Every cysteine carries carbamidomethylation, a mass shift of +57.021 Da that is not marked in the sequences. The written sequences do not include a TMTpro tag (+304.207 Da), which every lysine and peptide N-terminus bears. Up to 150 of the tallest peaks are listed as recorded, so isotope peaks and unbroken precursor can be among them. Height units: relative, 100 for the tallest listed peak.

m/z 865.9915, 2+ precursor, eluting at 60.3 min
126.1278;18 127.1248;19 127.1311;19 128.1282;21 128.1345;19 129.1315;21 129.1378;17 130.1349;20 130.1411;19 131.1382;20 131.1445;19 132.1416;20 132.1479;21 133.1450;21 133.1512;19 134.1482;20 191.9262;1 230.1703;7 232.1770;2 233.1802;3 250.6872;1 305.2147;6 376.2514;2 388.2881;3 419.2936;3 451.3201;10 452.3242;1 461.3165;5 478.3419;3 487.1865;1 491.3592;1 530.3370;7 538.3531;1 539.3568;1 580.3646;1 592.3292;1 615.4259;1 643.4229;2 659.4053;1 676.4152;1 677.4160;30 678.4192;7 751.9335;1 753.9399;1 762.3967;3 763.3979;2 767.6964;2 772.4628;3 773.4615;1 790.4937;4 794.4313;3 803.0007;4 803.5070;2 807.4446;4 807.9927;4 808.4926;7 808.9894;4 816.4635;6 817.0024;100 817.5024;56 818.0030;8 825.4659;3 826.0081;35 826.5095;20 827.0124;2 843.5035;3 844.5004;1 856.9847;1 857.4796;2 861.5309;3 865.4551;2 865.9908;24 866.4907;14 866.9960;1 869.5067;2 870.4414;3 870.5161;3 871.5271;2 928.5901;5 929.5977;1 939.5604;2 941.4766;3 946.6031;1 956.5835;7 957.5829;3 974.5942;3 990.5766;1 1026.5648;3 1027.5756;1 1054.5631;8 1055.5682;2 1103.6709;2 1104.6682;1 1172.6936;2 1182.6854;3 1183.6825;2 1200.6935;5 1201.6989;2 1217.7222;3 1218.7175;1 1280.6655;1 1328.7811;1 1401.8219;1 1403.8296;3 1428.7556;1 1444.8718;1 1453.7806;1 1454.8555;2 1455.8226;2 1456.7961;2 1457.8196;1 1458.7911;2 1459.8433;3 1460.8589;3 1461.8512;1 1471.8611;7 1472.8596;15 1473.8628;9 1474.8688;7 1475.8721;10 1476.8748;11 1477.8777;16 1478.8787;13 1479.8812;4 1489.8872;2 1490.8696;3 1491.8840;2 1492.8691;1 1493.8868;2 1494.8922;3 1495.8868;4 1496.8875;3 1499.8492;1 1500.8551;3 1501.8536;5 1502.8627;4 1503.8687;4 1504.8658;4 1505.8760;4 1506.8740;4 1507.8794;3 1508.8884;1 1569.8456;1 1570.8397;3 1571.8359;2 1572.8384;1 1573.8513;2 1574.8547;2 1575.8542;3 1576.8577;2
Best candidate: RS(+79.97)LEAIPEK
ID confidence: almost certain, 99%
Chemical formula: C61[13C]14H130N15[15N]4O24P | Theoretical neutral mass: 1729.9625 Da | Mass error: +3.4 ppm | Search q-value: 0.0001 | Taxon: Mus musculus | Stretches of unproven order: none
Assigned peaks:
| m/z | ion |
|---|---|
| 126.13 | reporter |
| 127.12 | reporter |
| 127.13 | reporter |
| 128.13 | reporter |
| 128.13 | reporter |
| 129.13 | reporter |
| 129.14 | reporter |
| 130.13 | reporter |
| 130.14 | reporter |
| 131.14 | reporter |
| 131.14 | reporter |
| 132.14 | reporter |
| 132.15 | reporter |
| 133.15 | reporter |
| 133.15 | reporter |
| 134.15 | reporter |
| 305.21 | whole tag |
| 451.32 | y1 |
| 452.32 | y1 isotope |
| 461.32 | b1 |
| 530.34 | b2-H3PO4 |
| 580.36 | y2 |
| 643.42 | b3-H3PO4 |
| 659.41 | y3-H2O |
| 677.42 | y3 |
| 678.42 | y3 isotope |
| 772.46 | b4-H3PO4 |
| 773.46 | b4-H3PO4 isotope |
| 790.49 | y4 |
| 817.00 | prec-H3PO4++ |
| 817.50 | prec-H3PO4++ isotope |
| 818.00 | prec-H3PO4++ 2nd isotope |
| 843.50 | b5-H3PO4 |
| 844.50 | b5-H3PO4 isotope |
| 856.98 | prec-H2O++ |
| 857.48 | prec-NH3++ |
| 861.53 | y5 |
| 865.99 | prec++ |
| 866.49 | prec++ isotope |
| 867.00 | prec++ 2nd isotope |
| 870.44 | b4 |
| 941.48 | b5 |
| 956.58 | b6-H3PO4 |
| 957.58 | b6-H3PO4 isotope |
| 990.58 | y6 |
| 1026.56 | a6 |
| 1027.58 | a6 isotope |
| 1054.56 | b6 |
| 1055.57 | b6 isotope |
| 1103.67 | y7 |
| 1104.67 | y7 isotope |
| 1172.69 | y8-H3PO4 |
| 1182.69 | b8-H3PO4 |
| 1183.68 | b8-H3PO4 isotope |
| 1280.67 | b8 |

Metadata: The sample is from Mus musculus. Conditions of this sample: material: whole brain; time: postnatal day 21; extract: phosphopeptide immunoaffinity enrichment. Digested with trypsin. Note that the data were acquired on Orbitrap Fusion with HCD fragmentation.